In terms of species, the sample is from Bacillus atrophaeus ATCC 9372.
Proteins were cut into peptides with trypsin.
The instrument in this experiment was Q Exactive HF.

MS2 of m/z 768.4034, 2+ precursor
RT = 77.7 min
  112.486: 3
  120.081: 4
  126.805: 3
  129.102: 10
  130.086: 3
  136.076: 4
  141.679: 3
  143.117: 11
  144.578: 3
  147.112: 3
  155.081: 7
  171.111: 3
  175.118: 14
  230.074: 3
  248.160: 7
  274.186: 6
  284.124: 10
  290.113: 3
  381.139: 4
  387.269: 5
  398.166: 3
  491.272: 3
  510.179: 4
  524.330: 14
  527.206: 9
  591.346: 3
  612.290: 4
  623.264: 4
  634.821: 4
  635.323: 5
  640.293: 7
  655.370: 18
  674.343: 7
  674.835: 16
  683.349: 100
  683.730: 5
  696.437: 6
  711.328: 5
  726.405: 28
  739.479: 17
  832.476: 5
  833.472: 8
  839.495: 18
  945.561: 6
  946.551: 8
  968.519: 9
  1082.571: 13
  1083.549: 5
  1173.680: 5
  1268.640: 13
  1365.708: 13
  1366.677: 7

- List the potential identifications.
  - AVPGENELAMHLVR	99%

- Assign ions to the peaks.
  175.118: y1 +R
274.186: y2 +V
387.269: y3 +L
524.330: y4 +H
655.370: y5 +M
726.405: y6 +A
839.495: y7 +L
968.519: y8 +E
1082.571: y9 +N
1268.640: y11 +GE
634.821: y11++
683.349: y12++ +P
171.111: b2 +AV
674.343: y12-H2O++
674.835: y12-NH3++
143.117: a2
155.081: PG internal
284.124: PGE internal
398.166: PGEN internal
527.206: PGENE internal
640.293: PGENEL internal
635.323: y11++ M+1

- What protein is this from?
  DNA polymerase I (polA, A0ABN3ZCW4), residues 440 to 453.

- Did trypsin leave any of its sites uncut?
  Zero missed sites.

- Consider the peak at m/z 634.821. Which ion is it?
  mz=634.821; ion=y11++; description=the last 11 residues (GENELAMHLVR), charge 2+